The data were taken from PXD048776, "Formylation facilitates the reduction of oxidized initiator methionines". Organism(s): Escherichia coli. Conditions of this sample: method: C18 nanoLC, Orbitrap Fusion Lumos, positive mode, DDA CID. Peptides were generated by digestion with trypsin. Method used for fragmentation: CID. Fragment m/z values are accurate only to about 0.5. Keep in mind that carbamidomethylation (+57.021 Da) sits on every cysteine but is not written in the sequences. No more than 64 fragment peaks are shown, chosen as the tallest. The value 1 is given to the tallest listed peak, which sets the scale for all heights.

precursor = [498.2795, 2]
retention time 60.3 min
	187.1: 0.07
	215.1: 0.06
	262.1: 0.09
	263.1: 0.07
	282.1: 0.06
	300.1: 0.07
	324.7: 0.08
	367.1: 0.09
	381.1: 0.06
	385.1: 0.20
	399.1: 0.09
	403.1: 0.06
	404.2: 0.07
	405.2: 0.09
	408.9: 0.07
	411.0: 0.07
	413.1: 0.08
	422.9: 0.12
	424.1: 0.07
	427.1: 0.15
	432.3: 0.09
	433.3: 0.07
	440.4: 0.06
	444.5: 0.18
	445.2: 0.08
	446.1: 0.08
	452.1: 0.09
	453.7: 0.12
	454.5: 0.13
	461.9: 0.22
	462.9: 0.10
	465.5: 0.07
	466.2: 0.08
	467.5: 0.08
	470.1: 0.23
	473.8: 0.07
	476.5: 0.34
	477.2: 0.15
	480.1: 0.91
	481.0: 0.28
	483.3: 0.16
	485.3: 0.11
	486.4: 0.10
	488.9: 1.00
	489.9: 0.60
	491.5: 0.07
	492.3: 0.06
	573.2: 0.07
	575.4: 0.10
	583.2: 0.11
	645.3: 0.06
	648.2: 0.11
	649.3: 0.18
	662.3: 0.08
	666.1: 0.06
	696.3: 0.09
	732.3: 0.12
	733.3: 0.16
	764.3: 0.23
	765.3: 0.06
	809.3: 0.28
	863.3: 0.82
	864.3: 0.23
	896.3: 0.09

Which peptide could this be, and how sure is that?
  VSLIHVDVN | 99%

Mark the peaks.
y4 = 446.1, y5 = 583.2, y6 = 696.3, y7 = 809.3, y7^2 = 405.2, y8 = 896.3, b2 = 187.1, b3 = 300.1, b4 = 413.1, b6 = 649.3, b7 = 764.3, b8 = 863.3, b8^2 = 432.3, b3-H2O = 282.1, p-H2O^2 = 488.9, b7 13C = 765.3, b8 13C = 864.3

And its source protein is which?
Universal stress protein A (uspA, P0AED2), residues 34 to 42.

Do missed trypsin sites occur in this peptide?
No missed sites.